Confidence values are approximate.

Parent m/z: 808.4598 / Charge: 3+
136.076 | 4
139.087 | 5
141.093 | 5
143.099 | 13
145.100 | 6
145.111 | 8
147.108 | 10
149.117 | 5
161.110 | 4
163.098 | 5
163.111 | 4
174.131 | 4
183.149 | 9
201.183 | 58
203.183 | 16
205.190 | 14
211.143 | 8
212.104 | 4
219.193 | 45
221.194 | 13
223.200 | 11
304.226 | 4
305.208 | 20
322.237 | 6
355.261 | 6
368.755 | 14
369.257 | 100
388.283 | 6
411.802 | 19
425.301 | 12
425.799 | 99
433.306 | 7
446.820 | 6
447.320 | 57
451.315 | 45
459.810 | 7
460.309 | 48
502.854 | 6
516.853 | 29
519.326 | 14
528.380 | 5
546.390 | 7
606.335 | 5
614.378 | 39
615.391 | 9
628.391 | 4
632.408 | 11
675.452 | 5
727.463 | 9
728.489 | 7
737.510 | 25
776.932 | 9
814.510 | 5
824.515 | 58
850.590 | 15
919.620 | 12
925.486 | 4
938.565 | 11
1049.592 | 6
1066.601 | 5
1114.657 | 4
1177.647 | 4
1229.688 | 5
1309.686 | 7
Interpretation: [+304.2054]-K[+304.2054]IC[+47.9847]LDQQNPLYK[+304.2054] - uncertain, 40%
Neutral mass: 2422.358 Da
Peak identities:
- 136.08: Y immonium
- 183.15: internal PL-CO
- 211.14: internal PL
- 305.21: whole tag
- 369.26: b1²⁺
- 425.80: b2²⁺
- 433.31: y1-H2O
- 451.32: y1
- 606.34: b5-H2O²⁺
- 614.38: y2
- 727.46: y3
- 737.51: b1
- 824.52: y4
- 850.59: b2
- 938.57: y5
- 1049.59: y6-NH3
- 1066.60: y6
- 1114.66: b4
- 1177.65: y7-NH3
- 1229.69: b5
- 1309.69: y8

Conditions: The sample was prepared from Bos taurus. Sample details: material: serum; extract: abundant protein depletion (ProteoMiner), tryptic peptides. For digestion, trypsin was used. The mass spectrometer used was LTQ Orbitrap, with HCD as the fragmentation method.